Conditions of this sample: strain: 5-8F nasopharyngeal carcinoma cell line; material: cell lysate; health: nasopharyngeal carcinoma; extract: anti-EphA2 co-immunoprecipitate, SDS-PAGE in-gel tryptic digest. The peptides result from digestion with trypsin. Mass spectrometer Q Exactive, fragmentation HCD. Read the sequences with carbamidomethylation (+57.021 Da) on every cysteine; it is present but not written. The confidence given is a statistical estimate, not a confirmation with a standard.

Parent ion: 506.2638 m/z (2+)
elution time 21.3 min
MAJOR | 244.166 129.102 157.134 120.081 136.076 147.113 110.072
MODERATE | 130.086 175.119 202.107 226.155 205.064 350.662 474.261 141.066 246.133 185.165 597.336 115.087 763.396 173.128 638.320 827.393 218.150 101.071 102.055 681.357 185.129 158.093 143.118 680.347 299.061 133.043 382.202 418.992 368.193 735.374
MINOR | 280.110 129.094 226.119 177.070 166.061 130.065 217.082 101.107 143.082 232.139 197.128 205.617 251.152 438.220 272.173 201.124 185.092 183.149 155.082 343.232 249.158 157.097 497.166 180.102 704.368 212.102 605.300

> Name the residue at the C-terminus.
Lysine (K)

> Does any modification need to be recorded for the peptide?
Yes - oxidation on M1.

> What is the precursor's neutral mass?
The m/z less the proton mass (1.00728), all multiplied by 2, is 1010.513 Da.

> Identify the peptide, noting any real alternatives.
{"M(+15.99)GTYSLVPK": "95%"}

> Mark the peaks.
244.166 = y2+ | 129.102 = y1-H2O+ | 136.076 = Y immonium | 147.113 = y1+ | 130.086 = y1-NH3+ | 226.155 = y2-H2O+ | 205.064 = b2+ | 474.261 = precursor-CH4SO++ | 141.066 = b2-CH4SO+ | 177.070 = a2+ | 101.107 = K immonium | 343.232 = y3+

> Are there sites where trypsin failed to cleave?
Missed sites: 0.

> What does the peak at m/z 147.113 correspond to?
m/z 147.113 = y1+; the last residue (K), charge 1+.

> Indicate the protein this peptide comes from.
Histone-lysine N-methyltransferase EHMT1 (EHMT1, Q9H9B1), residues 293 to 301.